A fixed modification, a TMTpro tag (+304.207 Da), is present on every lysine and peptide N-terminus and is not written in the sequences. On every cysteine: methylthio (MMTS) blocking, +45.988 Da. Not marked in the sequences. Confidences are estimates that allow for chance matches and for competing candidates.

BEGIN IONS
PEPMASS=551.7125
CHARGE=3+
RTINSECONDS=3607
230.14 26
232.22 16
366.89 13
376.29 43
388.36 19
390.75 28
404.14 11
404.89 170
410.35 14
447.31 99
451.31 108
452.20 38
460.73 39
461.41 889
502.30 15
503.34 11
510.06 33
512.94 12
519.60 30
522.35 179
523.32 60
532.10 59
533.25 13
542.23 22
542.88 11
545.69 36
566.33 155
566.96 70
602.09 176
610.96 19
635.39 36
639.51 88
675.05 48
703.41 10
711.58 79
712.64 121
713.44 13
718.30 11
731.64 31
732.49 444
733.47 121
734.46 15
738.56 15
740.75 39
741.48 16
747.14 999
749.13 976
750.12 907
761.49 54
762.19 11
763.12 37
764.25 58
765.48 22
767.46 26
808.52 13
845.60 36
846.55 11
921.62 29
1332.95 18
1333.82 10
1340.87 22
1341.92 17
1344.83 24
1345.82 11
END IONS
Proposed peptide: AKLPLAK
ID confidence: firm, 99%
Alternative assignments: nothing close
Chemical formula: C59[13C]21H140N12[15N]6O17 | Calculated monoisotopic mass: 1652.1170 Da | Precursor mass error: -0.8 ppm | Observed mass: 1652.116 Da
Interpreted peaks: y1 +K = 451.31; y2 +A = 522.35; y3 +L = 635.39; y4 +P = 732.49; y5 +L = 845.60; y6²⁺ +K = 639.51; b1 +A = 376.29; b2²⁺ +K = 404.89; b3 +L = 921.62; b3²⁺ = 461.41; b4²⁺ +P = 510.06; b5²⁺ +L = 566.33; b6²⁺ +A = 602.09; y1 isotope = 452.20; y2 isotope = 523.32; y4 isotope = 733.47; y5 isotope = 846.55

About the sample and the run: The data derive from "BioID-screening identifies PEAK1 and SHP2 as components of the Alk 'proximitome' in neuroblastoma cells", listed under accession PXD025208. Organism of origin: Homo sapiens. The study used BioID proximity labelling to identify proteins near the receptor tyrosine kinase ALK in neuroblastoma cells. Cells expressing inducible ALK-BirA* fusions were stimulated with ALKAL ligands with or without the ALK inhibitor lorlatinib. Biotinylated proteins were pulled down and quantified by TMT multiplexing. Conditions of this sample: strain: neuroblastoma cell line expressing inducible ALK-BirA*; material: cells; extract: streptavidin pull-down of biotinylated proteins. Proteins were cut into peptides with trypsin. Spectra were acquired by CID fragmentation; the instrument was Orbitrap Fusion Lumos. Expect fragment mass errors of up to 0.5 m/z.